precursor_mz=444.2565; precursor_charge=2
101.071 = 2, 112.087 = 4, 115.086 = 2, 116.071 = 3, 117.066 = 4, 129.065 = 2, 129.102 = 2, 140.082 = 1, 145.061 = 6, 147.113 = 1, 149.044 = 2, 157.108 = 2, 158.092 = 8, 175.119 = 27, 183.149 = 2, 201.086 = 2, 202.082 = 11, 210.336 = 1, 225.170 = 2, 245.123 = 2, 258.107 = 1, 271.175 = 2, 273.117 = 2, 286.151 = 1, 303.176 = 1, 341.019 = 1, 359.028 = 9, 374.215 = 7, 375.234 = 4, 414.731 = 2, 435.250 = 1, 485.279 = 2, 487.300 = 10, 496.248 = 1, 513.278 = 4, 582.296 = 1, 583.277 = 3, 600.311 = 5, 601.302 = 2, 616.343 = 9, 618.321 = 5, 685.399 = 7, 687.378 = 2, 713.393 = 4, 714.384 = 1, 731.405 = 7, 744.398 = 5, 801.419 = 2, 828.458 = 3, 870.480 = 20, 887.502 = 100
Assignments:
ion	m/z
y1	175.12
y3	375.23
y5	618.32
y6	731.41
b4	513.28
b5	600.31
b6	713.39
y1-H2O	157.11
y1-NH3	158.09
y2-NH3	271.18
y6-NH3	714.38
b4-NH3	496.25
b5-H2O	582.30
a4	485.28
a6	685.40
parent-H2O++	435.25
parent	887.50
imm. R-NH3	112.09
Matches:
1. RLNESLR | 0.99
Theoretical neutral mass: 886.4985 Da
Error: -0.0 ppm
Share of listed intensity explained: 60%
Protein match: Uncharacterized protein YdcI (ydcI, O31489)
Position in protein: 473-479
Species: Bacillus subtilis
Order not shown by the fragments: N3-E4

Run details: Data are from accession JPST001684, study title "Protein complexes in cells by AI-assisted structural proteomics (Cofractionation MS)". Material from Bacillus subtilis subsp. subtilis str. 168 was analysed. The sample: strain: 168. Proteolysis: trypsin. Instrument = Q Exactive.